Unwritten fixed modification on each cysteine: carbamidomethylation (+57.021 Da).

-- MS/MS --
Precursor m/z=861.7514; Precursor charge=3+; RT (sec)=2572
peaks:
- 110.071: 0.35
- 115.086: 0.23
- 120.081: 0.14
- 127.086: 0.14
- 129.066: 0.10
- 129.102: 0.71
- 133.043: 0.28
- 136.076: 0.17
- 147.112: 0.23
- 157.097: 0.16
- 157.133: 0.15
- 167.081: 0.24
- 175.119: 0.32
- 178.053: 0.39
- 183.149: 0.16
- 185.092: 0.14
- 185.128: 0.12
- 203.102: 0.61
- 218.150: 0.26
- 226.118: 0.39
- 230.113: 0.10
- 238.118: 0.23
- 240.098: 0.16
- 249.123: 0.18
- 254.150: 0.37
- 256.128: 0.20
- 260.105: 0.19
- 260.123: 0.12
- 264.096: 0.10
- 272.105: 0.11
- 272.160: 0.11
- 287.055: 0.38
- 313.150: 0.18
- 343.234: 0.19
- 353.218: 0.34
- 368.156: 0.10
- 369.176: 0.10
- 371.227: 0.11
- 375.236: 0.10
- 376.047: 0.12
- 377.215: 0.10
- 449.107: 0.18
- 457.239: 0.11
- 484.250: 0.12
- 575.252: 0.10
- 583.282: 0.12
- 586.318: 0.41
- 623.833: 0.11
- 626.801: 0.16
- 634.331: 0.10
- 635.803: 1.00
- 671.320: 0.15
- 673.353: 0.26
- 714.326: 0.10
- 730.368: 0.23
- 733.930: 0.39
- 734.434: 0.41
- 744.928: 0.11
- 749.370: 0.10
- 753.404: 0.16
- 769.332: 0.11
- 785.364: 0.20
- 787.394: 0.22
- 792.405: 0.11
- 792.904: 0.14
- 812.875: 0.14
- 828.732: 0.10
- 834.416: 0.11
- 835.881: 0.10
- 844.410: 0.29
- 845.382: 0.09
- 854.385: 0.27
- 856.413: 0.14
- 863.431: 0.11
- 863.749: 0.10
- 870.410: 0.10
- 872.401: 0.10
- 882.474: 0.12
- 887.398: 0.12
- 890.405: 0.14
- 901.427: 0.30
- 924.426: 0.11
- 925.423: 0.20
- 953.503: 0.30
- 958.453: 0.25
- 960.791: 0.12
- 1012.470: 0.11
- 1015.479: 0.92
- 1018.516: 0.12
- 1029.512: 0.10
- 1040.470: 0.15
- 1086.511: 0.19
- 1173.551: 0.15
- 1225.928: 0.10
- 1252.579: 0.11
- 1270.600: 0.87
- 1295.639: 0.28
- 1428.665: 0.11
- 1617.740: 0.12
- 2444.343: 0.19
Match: LASVPSGGGGVAMASAPSAGGGGGGSPAAEAK 0.99
Chemical formula: C106H175N33O40S
Bond coverage: 20 of 31
Neutral mass: 2582.232 Da
Order not fixed by the main ion series: L1-A2, P5-V11, M13-A14, P27-E30
Annotated peaks: 129.102 y1-H2O+; 147.112 y1+; 157.133 a2+; 185.128 b2+; 218.150 y2+; 230.113 int(ASA); 238.118 int(SAP-H2O); 254.150 b3-H2O+; 256.128 int(SAP); 272.160 b3+; 313.150 int(PSAG); 343.234 a4+; 353.218 b4-H2O+; 369.176 int(PAAE); 371.227 b4+; 586.318 y6+; 626.801 y16-H2O++; 635.803 y16++; 671.320 y17++; 673.353 y7+; 730.368 y8+; 787.394 y9+; 844.410 y10+; 882.474 b11+; 901.427 y11+; 953.503 b12+; 958.453 y12+; 1015.479 y13+; 1086.511 y14+; 1173.551 y15+; 1252.579 y16-H2O+; 1270.600 y16+; 1295.639 b16-H2O+; 1428.665 y18+

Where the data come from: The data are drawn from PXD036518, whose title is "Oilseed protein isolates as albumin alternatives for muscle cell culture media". Peptides were generated by digestion with trypsin. Spectra were acquired by HCD fragmentation; the instrument was Orbitrap Exploris 480.